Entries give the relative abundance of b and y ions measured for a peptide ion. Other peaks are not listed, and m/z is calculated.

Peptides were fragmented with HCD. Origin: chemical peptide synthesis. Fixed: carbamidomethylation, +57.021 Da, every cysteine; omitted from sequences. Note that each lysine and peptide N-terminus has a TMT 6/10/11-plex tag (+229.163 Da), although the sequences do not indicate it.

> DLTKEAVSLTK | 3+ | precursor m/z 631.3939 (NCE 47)
345.197/100 <b1+>
376.276/44 <y1+>
458.281/30 <b2+>
458.797/10 <b4++>
477.323/36 <y2+>
523.318/51 <b5++>
558.837/38 <b6++>
559.329/37 <b3+>
590.407/16 <y3+>
608.371/17 <b7++>
651.887/17 <b8++>
667.426/3 <y8++>
677.440/38 <y4+>
717.950/3 <y9++>
776.508/10 <y5+>
847.545/10 <y6+>
916.587/3 <b4+>
976.588/5 <y7+>
1045.629/8 <b5+>
1116.667/5 <b6+>
1215.735/3 <b7+>
1302.767/3 <b8+>

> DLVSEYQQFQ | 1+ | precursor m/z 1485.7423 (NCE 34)
147.076/6 <y1+>
294.145/7 <y2+>
345.197/72 <b1+>
422.203/1 <y3+>
458.281/93 <b2+>
557.350/93 <b3+>
644.382/47 <b4+>
773.424/100 <b5+>
936.488/47 <b6+>
1064.546/43 <b7+>
1192.605/24 <b8+>
1339.673/5 <b9+>

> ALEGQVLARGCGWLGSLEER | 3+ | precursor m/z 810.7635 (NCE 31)
175.119/100 <y1+>
304.162/100 <y2+>
1064.065/100 <b18++>
1128.586/50 <b19++>

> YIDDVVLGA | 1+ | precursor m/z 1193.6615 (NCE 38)
393.234/29 <b1+>
506.318/8 <b2+>
621.345/19 <b3+>
736.371/100 <b4+>
835.440/24 <b5+>
934.508/10 <b6+>
1047.592/2 <b7+>

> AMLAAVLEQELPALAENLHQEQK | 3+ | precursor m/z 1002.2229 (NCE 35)
301.207/11 <b1+>
376.276/16 <y1+>
432.248/16 <b2+>
449.751/10 <y5++>
504.334/16 <y2+>
506.293/2 <y6++>
545.332/18 <b3+>
563.314/3 <y7++>
616.369/31 <b4+>
627.836/2 <y8++>
633.377/25 <y3+>
663.354/4 <y9++>
687.406/71 <b5+>
719.896/3 <y10++>
755.415/2 <y11++>
761.435/35 <y4+>
786.474/100 <b6+>
803.941/19 <y12++>
860.483/4 <y13++>
898.494/39 <y5+>
899.559/46 <b7+>
1011.578/10 <y6+>
1028.601/36 <b8+>
1125.621/13 <y7+>
1156.660/11 <b9+>
1159.631/1 <y18++>
1254.664/11 <y8+>
1285.702/27 <b10+>
1325.701/17 <y9+>
1398.786/16 <b11+>
1438.785/7 <y10+>
1509.822/4 <y11+>
1566.876/2 <b13+>
1606.875/32 <y12+>
1849.002/1 <y14+>

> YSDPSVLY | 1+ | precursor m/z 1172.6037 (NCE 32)
393.234/9 <b1+>
480.266/6 <b2+>
578.318/2 <y5+>
595.292/100 <b3+>
692.345/2 <b4+>
779.377/15 <b5+>
878.446/22 <b6+>
991.530/15 <b7+>

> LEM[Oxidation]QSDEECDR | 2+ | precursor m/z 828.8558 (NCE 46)
175.119/100 <y1+>
290.146/9 <y2+>
343.254/31 <b1+>
450.177/19 <y3+>
472.297/38 <b2+>
579.219/16 <y4+>
708.262/32 <y5+>
823.289/7 <y6+>
910.321/6 <y7+>
1038.379/3 <y8+>

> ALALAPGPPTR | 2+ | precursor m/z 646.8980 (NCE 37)
175.119/32 <y1+>
301.207/69 <b1+>
414.291/47 <b2+>
470.272/14 <y4+>
485.328/68 <b3+>
527.294/6 <y5+>
598.413/80 <b4+>
624.346/61 <y6+>
669.450/100 <b5+>
695.383/34 <y7+>
808.468/28 <y8+>
823.524/44 <b7+>
879.505/44 <y9+>
992.589/53 <y10+>

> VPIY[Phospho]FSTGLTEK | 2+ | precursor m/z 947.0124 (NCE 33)
329.239/100 <b1+>
376.276/13 <y1+>
426.291/1 <b2+>
505.318/7 <y2+>
539.375/4 <b3+>
606.366/9 <y3+>
719.450/3 <y4+>
776.472/9 <y5+>
782.405/3 <b4+>
782.897/18 <y11++>
877.519/5 <y6+>
929.474/3 <b5+>
964.551/7 <y7+>
1111.620/5 <y8+>
1287.659/1 <b9+>
1354.649/4 <y9+>
1564.786/33 <y11+>

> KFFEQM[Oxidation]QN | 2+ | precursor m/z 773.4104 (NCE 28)
133.061/3 <y1+>
261.119/16 <y2+>
408.155/14 <y3+>
505.807/26 <b4++>
536.213/5 <y4+>
569.837/44 <b5++>
587.428/22 <b1+>
643.354/53 <b6++>
665.256/1 <y5+>
707.384/100 <b7++>
734.497/9 <b2+>
881.565/8 <b3+>
959.393/2 <y7+>
1010.608/15 <b4+>
1138.666/16 <b5+>
1285.702/5 <b6+>

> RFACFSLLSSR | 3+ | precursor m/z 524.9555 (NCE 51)
175.119/100 <y1+>
193.639/36 <b1++>
262.151/16 <y2+>
267.173/6 <b2++>
302.692/6 <b3++>
349.183/31 <y3+>
382.707/20 <b4++>
386.271/19 <b1+>
456.242/7 <b5++>
462.267/30 <y4+>
499.758/17 <b6++>
575.351/15 <y5+>
604.377/18 <b3+>
662.383/23 <y6+>
764.407/7 <b4+>
911.476/7 <b5+>
969.482/6 <y8+>
998.508/5 <b6+>

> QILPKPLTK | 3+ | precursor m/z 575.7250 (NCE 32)
344.234/2 <y4++>
358.229/30 <b1+>
376.276/10 <y1+>
471.313/25 <b2+>
477.323/14 <y2+>
519.857/76 <b5++>
522.863/4 <y5++>
568.384/3 <b6++>
571.389/100 <y6++>
584.397/41 <b3+>
590.407/3 <y3+>
624.926/10 <b7++>
627.931/30 <y7++>
675.450/7 <b8++>
684.473/37 <y8++>
687.460/51 <y4+>
1141.771/3 <y6+>

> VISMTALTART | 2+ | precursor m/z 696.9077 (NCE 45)
120.066/3 <y1+>
276.167/9 <y2+>
329.239/100 <b1+>
347.204/14 <y3+>
442.323/36 <b2+>
448.251/5 <y4+>
476.250/5 <y9++>
529.355/43 <b3+>
561.336/3 <y5+>
632.373/12 <y6+>
637.379/2 <b10++>
660.395/26 <b4+>
733.420/10 <y7+>
761.443/35 <b5+>
832.480/25 <b6+>
864.461/3 <y8+>
945.564/5 <b7+>
951.493/8 <y9+>
1064.577/10 <y10+>

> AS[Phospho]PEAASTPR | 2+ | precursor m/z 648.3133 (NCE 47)
175.119/86 <y1+>
272.172/100 <y2+>
301.207/93 <b1+>
373.219/15 <y3+>
468.206/13 <b2+>
531.289/19 <y5+>
602.326/59 <y6+>
694.301/20 <b4+>
731.368/14 <y7+>
828.421/60 <y8+>